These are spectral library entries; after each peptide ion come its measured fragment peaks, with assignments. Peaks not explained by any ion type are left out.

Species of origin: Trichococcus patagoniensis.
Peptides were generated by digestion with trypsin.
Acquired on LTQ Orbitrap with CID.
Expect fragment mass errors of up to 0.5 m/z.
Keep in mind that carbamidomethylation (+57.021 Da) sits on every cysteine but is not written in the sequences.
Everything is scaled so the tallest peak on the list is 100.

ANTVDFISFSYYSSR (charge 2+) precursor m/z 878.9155
[349.14,33] y3
[368.05,24] b4-H2O
[648.26,19] b6
[675.38,54] y5
[744.25,28] b7-NH3 or y6-H2O
[870.24,47] p-H2O 2+
[996.41,76] y8
[1082.44,23] b10
[1109.20,100] y9
[1371.31,43] y11
Match confidence: very high, 99%

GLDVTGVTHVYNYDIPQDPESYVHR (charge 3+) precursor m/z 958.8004
[444.30,7] y7 2+
[614.41,99] y10 2+
[670.63,23] y11 2+
[767.69,24] b14 2+
[810.16,12] y13 2+
[815.36,13] b15-H2O 2+
[824.25,12] b15 2+
[830.96,7] y21 3+
[863.83,24] b16-H2O 2+ or y22 3+
[887.32,59] y7
[888.49,16] y7 isotope
[902.18,10] y23 3+
[936.89,6] b17 2+
[948.56,6] y15 2+
[979.48,13] b10
[1002.52,29] y8
[1066.70,10] y17 2+
[1117.47,22] y18 2+
[1195.31,19] y20 2+
[1227.51,100] y10
[1228.46,51] y10 isotope
[1232.63,8] b22 2+
[1245.44,22] y21 2+
[1282.34,6] b23 2+
[1350.96,9] b24 2+
[1419.66,11] b13
[1647.59,82] b15
[1648.63,81] b15 isotope
[1987.87,15] b18
[1988.96,5] b18 isotope
Match confidence: very high, 99%